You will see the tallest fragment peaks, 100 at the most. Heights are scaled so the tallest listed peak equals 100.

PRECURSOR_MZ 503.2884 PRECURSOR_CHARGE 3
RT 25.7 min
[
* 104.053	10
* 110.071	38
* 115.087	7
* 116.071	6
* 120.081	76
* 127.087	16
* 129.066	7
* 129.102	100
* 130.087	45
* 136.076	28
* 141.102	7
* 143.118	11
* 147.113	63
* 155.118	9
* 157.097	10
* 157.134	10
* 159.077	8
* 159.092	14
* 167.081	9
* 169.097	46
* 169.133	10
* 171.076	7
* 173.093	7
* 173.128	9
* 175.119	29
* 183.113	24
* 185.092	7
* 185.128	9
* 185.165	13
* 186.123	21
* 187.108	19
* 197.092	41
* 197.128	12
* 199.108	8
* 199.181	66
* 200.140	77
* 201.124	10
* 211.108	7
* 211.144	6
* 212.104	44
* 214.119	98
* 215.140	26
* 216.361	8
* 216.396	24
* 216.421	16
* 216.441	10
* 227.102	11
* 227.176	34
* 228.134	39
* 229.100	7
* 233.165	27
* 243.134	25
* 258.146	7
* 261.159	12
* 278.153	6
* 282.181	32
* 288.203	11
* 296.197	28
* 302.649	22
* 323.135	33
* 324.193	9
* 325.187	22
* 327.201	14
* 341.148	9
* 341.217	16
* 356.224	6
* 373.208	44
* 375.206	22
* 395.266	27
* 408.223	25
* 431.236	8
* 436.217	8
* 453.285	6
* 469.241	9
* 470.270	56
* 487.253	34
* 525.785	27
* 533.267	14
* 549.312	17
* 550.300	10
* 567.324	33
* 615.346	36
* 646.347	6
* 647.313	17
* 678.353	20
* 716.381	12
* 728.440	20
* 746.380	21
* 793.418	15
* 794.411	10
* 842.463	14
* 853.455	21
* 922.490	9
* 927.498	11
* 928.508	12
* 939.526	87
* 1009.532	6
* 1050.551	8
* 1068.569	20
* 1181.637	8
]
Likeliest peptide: VNLIEPNIKNPEK
How sure: very high
Formula: C67H114N18O21; Calculated mass: 1506.8406 Da; Precursor mass error: +1.8 ppm; Matched intensity: 39%; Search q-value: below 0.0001; From protein: Protein F37C4.5 (A0A068YA85); Organism: Echinococcus multilocularis
Peaks accounted for:
129.102: y1-H2O+
214.119: b2+
939.526: y8+
147.113: y1+
470.270: y8++
130.087: y1-NH3+
373.208: y3+
197.092: b2-NH3+
615.346: y5+
487.253: y4+
567.324: internal-PNIKN
323.135: internal-EPN-H2O
525.785: y9-H2O++
325.187: internal-PNI
186.123: a2+
1068.569: y9+
187.108: y3++
341.217: internal-NLI
327.201: b3+
922.490: y8-NH3+
469.241: y4-H2O+
341.148: internal-EPN
1050.551: y9-H2O+
258.146: y2-H2O+
453.285: internal-PNIK

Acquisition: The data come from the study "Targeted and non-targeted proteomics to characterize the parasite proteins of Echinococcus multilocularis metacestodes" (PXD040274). The sample under study is from Echinococcus multilocularis. Recorded for this sample: material: metacestode vesicle tissue; method: nanoLC C18, Q Exactive, data-dependent label-free. Proteins were proteolysed with trypsin. The method of fragmentation was HCD.